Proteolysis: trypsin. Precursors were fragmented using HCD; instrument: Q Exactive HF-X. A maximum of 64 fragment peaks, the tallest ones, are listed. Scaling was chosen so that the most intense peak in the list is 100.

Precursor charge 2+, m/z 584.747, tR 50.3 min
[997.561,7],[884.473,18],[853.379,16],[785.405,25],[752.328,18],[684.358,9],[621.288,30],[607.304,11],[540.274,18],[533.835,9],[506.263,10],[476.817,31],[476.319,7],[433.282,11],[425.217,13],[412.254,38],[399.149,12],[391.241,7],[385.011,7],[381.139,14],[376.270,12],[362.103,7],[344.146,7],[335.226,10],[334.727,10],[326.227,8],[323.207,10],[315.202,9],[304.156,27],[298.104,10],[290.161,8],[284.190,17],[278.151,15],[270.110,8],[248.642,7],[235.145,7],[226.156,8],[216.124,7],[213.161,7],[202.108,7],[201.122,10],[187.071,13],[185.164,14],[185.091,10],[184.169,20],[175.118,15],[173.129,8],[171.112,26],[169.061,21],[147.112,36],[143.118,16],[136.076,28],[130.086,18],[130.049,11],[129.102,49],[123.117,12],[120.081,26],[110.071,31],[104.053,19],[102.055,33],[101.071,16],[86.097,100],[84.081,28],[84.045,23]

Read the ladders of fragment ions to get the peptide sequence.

Precursor at m/z 584.747 and 2+, hence neutral mass 1167.479 Da.

Series: y; read from: C-terminus; start: water plus a proton (19.018):
y1 147.112: +128.094 = K
y2 278.151: +131.039 = M
y3 391.241: +113.090 = L/I
y4 506.263: +115.022 = D
y5 621.288: +115.025 = D
y6 752.328: +131.040 = M
y7 853.379: +101.051 = T
The last y ion falls 315.11 short of MH+, which corresponds to possibly E + W

Putting the steps together: <gap 315.11>TMDDLMK. This is not a full sequence. Each L may be isoleucine.

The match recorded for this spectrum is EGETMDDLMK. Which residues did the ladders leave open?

315.11 Da is EGE, whose residues add up to 315.107.
The whole peptide comes to 1167.479 Da, against 1167.479 measured.

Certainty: high
Identified fragments: [(84.045, "E-H2O immonium"), (84.081, "K-NH3 immonium"), (86.097, "L/I immonium"), (102.055, "a1"), (104.053, "M immonium"), (129.102, "y1-H2O"), (130.086, "y1-NH3"), (147.112, "y1"), (169.061, "b2-H2O"), (187.071, "b2"), (278.151, "y2"), (298.104, "b3-H2O"), (344.146, "internal DDL"), (362.103, "internal MDD"), (391.241, "y3"), (399.149, "b4-H2O"), (506.263, "y4"), (621.288, "y5"), (752.328, "y6"), (853.379, "y7")]